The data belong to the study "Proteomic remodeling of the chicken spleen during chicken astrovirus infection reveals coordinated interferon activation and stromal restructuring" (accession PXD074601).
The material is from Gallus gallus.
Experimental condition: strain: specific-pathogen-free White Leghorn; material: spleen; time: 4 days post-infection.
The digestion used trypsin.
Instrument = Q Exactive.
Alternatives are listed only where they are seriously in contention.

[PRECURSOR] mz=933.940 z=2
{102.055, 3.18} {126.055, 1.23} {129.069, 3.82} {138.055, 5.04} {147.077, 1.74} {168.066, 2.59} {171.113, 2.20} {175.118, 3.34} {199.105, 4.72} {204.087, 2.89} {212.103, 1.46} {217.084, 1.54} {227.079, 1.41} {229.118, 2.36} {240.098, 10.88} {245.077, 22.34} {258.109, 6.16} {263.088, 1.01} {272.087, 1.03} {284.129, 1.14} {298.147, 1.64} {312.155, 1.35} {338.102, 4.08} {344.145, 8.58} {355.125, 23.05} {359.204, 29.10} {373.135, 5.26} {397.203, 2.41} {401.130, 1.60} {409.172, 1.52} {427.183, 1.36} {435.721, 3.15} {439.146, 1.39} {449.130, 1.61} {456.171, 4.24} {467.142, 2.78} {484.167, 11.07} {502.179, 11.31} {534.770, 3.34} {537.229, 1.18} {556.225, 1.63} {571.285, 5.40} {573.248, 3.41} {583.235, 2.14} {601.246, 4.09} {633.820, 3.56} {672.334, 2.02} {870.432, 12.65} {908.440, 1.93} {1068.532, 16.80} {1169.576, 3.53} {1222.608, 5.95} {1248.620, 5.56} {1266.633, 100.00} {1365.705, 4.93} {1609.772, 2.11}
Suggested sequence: EQDEVPTPTPTTPDPSR, 99%
Mods: none
Chemical formula: C78H123N21O32
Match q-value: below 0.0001
Peak annotations:
{102.055, 3.18} [a1] {126.055, 1.23} [?] {129.069, 3.82} [?] {138.055, 5.04} [?] {147.077, 1.74} [?] {168.066, 2.59} [?] {171.113, 2.20} [?] {175.118, 3.34} [y1] {199.105, 4.72} [?] {204.087, 2.89} [?] {212.103, 1.46} [?] {217.084, 1.54} [internal-DE-CO] {227.079, 1.41} [?] {229.118, 2.36} [internal-EV] {240.098, 10.88} [b2-H2O] {245.077, 22.34} [internal-DE] {258.109, 6.16} [b2] {263.088, 1.01} [?] {272.087, 1.03} [?] {284.129, 1.14} [?] {298.147, 1.64} [?] {312.155, 1.35} [?] {338.102, 4.08} [?] {344.145, 8.58} [internal-DEV] {355.125, 23.05} [b3-H2O] {359.204, 29.10} [y3] {373.135, 5.26} [b3] {397.203, 2.41} [?] {401.130, 1.60} [?] {409.172, 1.52} [?] {427.183, 1.36} [?] {435.721, 3.15} [y8²⁺] {439.146, 1.39} [?] {449.130, 1.61} [?] {456.171, 4.24} [?] {467.142, 2.78} [?] {484.167, 11.07} [b4-H2O] {502.179, 11.31} [b4] {534.770, 3.34} [y10²⁺] {537.229, 1.18} [?] {556.225, 1.63} [?] {571.285, 5.40} [y5] {573.248, 3.41} [a5] {583.235, 2.14} [b5-H2O] {601.246, 4.09} [b5] {633.820, 3.56} [y12²⁺] {672.334, 2.02} [y6] {870.432, 12.65} [y8] {908.440, 1.93} [?] {1068.532, 16.80} [y10] {1169.576, 3.53} [y11] {1222.608, 5.95} [?] {1248.620, 5.56} [y12-H2O] {1266.633, 100.00} [y12] {1365.705, 4.93} [y13] {1609.772, 2.11} [y15]